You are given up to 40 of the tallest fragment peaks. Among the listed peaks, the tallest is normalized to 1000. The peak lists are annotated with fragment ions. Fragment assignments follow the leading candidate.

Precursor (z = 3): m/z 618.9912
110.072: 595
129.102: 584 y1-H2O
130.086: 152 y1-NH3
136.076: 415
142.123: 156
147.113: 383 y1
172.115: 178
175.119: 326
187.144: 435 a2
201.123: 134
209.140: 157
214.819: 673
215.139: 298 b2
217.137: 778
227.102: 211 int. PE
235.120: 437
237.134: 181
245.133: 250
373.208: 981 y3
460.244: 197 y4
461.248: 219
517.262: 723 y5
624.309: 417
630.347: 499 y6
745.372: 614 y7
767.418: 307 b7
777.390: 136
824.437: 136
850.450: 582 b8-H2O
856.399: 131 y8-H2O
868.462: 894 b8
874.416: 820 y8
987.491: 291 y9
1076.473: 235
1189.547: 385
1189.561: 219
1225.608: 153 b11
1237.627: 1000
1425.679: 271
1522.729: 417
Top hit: LTNRPNATIEDIGSPEK [secure]
Formula: C78H131N23O29 | Matched intensity: 52% | Bond coverage: 10 of 16 | Protein's organism: Brachypodium distachyon | Measured neutral mass: 1853.952 Da | Order not fixed by the main ion series: L1-T2, N3-A7, P15-E16

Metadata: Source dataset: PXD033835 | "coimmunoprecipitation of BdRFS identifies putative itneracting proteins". Sampled organism(s): Brachypodium distachyon. Experimental condition: material: leaf; health: healthy; extract: co-immunoprecipitation eluate, in-gel trypsin digest. Protease: trypsin. Instrument = Q Exactive HF. Processing: isotope clusters collapsed and converted to charge 1; other peaks left as measured.